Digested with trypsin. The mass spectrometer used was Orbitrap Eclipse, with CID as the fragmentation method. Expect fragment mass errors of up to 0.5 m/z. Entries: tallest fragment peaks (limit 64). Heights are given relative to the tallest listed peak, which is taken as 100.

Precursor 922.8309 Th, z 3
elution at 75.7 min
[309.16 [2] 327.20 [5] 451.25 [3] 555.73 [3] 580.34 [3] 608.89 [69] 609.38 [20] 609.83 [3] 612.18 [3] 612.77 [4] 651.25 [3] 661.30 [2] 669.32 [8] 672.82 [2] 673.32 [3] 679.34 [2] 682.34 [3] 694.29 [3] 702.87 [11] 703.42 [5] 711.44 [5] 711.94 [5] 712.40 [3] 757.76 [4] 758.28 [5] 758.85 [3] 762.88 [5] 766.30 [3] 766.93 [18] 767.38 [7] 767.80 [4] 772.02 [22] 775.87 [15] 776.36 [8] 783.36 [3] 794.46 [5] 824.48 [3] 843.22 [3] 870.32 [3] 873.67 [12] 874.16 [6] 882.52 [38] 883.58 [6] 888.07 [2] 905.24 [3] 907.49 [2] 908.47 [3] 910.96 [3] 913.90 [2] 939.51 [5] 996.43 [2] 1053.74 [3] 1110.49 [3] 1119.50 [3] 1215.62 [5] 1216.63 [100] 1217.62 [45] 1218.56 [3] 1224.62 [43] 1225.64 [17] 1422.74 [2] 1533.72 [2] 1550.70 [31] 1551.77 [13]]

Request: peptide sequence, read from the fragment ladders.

Precursor m/z = 922.8309, charge = 3+, neutral mass = 2765.471 Da.

y series read C-terminus first; origin at water plus a proton (19.018):
y1 451.25: +432.23 = K(+304.21)
y2 580.34: +129.09 = E
y3 679.34: +99.00 = V
y4 794.46: +115.12 = D
y5 907.49: +113.03 = L/I
y7 1119.50: +212.01 = tentatively D + P, or L/I + V, order unknown
y8 1216.63: +97.13 = P
Going from the last y ion to the whole peptide (MH+): 1549.85 = residues left unassigned

b-ion series, N-terminus onward, starting at 1.007 (a proton):
b? 682.34: +681.33 = residues left unassigned
b? 783.36: +101.02 = T
b? 882.52: +99.16 = V
b? 939.51: +56.99 = G
b? 996.43: +56.92 = G
b? 1110.49: +114.06 = perhaps N, or G + G
b? 1224.62: +114.13 = N
b? 1422.74: +198.12 = tentatively P + T, or V + V, order unknown
b? 1550.70: +127.96 = Q

The steps fix [gap 681.33]TVGG[gap 114.06]N[gap 198.12]QP[gap 212.01]LDVEK[TMTpro], where a mass stands for residues that they leave open. Leu and Ile weigh the same, so both are written L.

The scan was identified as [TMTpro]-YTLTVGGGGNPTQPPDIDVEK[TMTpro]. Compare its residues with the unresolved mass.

Gap 681.33 -> [TMTpro]-YTL (681.402)
Gap 114.06 -> GG (114.043)
Gap 198.12 -> PT (198.100)
Gap 212.01 -> PD (212.080)
The whole peptide comes to 2765.473 Da, against 2765.471 measured.

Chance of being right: 99%
Fragment ions:
1216.63 → y(8)
608.89 → y(8)++
1217.62 → y(8) iso1
1224.62 → b(10)
882.52 → b(5)
1550.70 → b(13)
772.02 → y(11)++
766.93 → b(13)-H2O++
1225.64 → b(10) iso1
775.87 → b(13)++
1551.77 → b(13) iso1
702.87 → b(12)-H2O++
883.58 → b(5) iso1
939.51 → b(6)
794.46 → y(4)
711.94 → b(12)++
762.88 → y(11)-H2O++
612.77 → b(10)++
783.36 → b(4)
682.34 → b(3)
580.34 → y(2)
1110.49 → b(9)
1119.50 → y(7)
451.25 → y(1)
824.48 → b(14)++
679.34 → y(3)
907.49 → y(5)
996.43 → b(7)
1533.72 → b(13)-NH3
672.82 → y(9)++
1422.74 → b(12)